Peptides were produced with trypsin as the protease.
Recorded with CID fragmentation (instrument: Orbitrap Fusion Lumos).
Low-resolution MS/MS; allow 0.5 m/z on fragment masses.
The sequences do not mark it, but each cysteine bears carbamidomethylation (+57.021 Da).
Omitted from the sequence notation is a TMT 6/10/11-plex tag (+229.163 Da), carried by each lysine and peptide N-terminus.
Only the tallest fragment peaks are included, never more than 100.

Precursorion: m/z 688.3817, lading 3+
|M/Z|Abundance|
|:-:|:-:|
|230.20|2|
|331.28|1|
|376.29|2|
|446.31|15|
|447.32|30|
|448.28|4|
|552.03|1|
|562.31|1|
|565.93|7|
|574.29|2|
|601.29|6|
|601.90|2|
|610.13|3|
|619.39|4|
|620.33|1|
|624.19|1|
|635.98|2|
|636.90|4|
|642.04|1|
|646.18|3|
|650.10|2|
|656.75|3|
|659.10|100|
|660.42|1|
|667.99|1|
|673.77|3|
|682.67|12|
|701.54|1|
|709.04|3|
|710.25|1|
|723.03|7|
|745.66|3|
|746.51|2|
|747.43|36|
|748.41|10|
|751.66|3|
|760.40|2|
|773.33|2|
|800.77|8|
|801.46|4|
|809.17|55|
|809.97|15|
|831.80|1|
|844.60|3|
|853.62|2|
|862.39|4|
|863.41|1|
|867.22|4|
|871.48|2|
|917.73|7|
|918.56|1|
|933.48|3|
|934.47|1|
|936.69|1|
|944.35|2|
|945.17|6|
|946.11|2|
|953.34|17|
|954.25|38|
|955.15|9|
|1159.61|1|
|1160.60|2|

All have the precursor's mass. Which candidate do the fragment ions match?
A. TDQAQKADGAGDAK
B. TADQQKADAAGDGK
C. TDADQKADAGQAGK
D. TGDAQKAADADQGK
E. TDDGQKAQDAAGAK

A, namely TDQAQKADGAGDAK. Matched b and y fragment ions: 22 for A, 14 for B, 8 for C, 13 for D and 14 for E.

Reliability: 99%
Fragment annotation:
mz,ion
659.10,b8++
809.17,b12++
747.43,y6
447.32,y2
446.31,b2
682.67,prec-H2O+++
748.41,y6 iso1
565.93,b6++
723.03,b10++
619.39,y4
636.90,y9-H2O++
448.28,y2 iso1
862.39,y7
867.22,y13++
844.60,b13++
646.18,y9++
745.66,y11++
933.48,y8
751.66,b11++
773.33,b5
620.33,y4 iso1
863.41,y7 iso1
934.47,y8 iso1